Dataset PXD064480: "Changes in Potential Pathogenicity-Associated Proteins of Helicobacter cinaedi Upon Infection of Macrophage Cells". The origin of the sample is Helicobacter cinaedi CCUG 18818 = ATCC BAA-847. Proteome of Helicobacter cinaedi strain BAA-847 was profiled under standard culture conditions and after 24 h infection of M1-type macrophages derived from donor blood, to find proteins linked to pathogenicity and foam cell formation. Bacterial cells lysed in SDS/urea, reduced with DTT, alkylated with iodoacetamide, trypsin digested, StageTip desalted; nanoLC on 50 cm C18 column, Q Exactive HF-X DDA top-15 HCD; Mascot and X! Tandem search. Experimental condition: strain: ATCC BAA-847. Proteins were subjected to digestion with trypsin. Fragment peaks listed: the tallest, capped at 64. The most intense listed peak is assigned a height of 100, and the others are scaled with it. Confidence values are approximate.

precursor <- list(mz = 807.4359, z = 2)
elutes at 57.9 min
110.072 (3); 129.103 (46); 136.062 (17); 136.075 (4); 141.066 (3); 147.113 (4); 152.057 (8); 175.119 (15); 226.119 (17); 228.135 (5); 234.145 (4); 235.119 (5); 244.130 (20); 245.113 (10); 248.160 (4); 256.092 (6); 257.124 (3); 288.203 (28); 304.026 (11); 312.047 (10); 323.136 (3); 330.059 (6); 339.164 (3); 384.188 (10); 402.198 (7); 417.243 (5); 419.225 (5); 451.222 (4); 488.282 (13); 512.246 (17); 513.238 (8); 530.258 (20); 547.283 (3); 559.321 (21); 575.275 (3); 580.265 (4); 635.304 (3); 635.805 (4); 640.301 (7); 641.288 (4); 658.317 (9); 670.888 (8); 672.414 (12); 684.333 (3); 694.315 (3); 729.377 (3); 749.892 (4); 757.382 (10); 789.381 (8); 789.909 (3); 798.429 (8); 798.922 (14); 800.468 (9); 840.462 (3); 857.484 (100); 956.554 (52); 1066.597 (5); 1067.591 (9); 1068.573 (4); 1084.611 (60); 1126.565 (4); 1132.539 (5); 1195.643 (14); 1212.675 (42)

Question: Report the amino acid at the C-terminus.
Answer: Arginine (R)

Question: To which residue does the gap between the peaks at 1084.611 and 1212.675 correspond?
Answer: The difference is 128.064, which corresponds to glutamine (Q), residue mass 128.059.

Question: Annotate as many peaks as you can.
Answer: 141.066 [b2-H2O], 175.119 [y1], 228.135 [internal QV], 244.130 [internal DK], 256.092 [b3-H2O], 257.124 [internal QQ], 288.203 [y2], 384.188 [b4-H2O], 402.198 [b4], 417.243 [y3], 488.282 [y4], 512.246 [b5-H2O], 513.238 [b5-NH3], 530.258 [b5], 559.321 [y5], 640.301 [b6-H2O], 641.288 [b6-NH3], 658.317 [b6], 670.888 [y12²⁺], 672.414 [y6], 757.382 [b7], 798.429 [precursor-H2O²⁺], 798.922 [precursor-NH3²⁺], 800.468 [y7], 840.462 [y8-NH3], 857.484 [y8], 956.554 [y9], 1066.597 [y10-H2O], 1067.591 [y10-NH3], 1084.611 [y10], 1195.643 [y11-NH3], 1212.675 [y11]

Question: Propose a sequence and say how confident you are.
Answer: {"GTDKQQVGQIAAEIR": 0.99}

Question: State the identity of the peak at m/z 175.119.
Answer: m/z 175.119 is y1: the last residue (R), charge 1+.